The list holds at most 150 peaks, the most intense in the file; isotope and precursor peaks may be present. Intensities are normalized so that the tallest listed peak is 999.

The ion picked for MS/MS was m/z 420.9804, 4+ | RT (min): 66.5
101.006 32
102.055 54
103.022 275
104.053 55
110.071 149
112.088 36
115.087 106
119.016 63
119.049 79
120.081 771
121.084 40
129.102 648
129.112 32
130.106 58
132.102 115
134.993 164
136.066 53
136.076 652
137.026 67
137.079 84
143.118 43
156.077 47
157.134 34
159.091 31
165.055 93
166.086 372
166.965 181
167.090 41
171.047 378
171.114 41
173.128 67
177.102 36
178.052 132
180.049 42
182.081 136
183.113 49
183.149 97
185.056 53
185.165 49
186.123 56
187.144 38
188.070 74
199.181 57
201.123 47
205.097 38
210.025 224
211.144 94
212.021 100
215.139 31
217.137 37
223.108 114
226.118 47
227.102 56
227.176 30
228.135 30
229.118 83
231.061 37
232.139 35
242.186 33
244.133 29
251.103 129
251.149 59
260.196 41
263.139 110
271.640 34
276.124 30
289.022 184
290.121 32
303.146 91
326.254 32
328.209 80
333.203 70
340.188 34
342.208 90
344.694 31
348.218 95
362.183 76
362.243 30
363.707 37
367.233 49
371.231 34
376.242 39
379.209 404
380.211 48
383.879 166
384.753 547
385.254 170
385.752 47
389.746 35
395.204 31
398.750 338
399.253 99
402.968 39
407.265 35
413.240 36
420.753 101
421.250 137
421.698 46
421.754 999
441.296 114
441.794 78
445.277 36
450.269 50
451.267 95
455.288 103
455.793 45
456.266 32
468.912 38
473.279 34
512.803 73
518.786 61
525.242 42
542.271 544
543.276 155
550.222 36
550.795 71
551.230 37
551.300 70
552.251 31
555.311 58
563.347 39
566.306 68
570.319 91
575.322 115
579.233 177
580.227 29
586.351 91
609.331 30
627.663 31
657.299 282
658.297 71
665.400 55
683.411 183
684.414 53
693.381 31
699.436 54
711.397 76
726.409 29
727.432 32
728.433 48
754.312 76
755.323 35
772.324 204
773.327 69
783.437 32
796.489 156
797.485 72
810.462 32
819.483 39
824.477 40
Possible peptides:
1. IKKESPLLN(+0.98)DYRGF: 99%
PTMs: deamidation on N9 | Precursor error: +2.5 ppm | Matched intensity: 38% | Protein match: Retrotransposon Gag-like protein 8C (RTL8C, A6ZKI3) | Protein's organism: Homo sapiens | Neutral mass: 1679.892 Da
What each peak is: 102.055 -> E immonium | 112.088 -> R-NH3 immonium | 120.081 -> F immonium | 121.084 -> F immonium isotope | 129.112 -> R immonium | 136.076 -> Y immonium | 137.079 -> Y immonium isotope | 166.086 -> y1 | 167.090 -> y1 isotope | 205.097 -> y2-H2O | 223.108 -> y2 | 242.186 -> b2 | 271.640 -> y4²⁺ | 333.203 -> b6-H2O²⁺ | 342.208 -> b6²⁺ | 362.183 -> y3-NH3 | 379.209 -> y3 | 380.211 -> y3 isotope | 389.746 -> b7-H2O²⁺ | 398.750 -> b7²⁺ | 399.253 -> b7²⁺ isotope | 455.288 -> b8²⁺ | 455.793 -> b8²⁺ isotope | 512.803 -> b9²⁺ | 525.242 -> y4-NH3 | 542.271 -> y4 | 543.276 -> y4 isotope | 550.222 -> int N(+0.98)DYR | 570.319 -> b10²⁺ | 586.351 -> b5 | 657.299 -> y5 | 658.297 -> y5 isotope | 665.400 -> b6-H2O | 683.411 -> b6 | 684.414 -> b6 isotope | 754.312 -> y6-H2O | 772.324 -> y6 | 773.327 -> y6 isotope | 796.489 -> b7 | 797.485 -> b7 isotope

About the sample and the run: The sample analysed here came from Homo sapiens. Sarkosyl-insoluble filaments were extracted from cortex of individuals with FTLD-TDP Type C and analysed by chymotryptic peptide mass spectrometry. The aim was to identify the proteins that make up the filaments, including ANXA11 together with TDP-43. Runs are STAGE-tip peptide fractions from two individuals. The sample: material: prefrontal cortex, sarkosyl-insoluble filament extract; clinical group: FTLD-TDP type C; extract: sarkosyl-insoluble, chymotrypsin digest; fraction: 3. Proteins were subjected to digestion with chymotrypsin. Setup: Q Exactive Plus, HCD.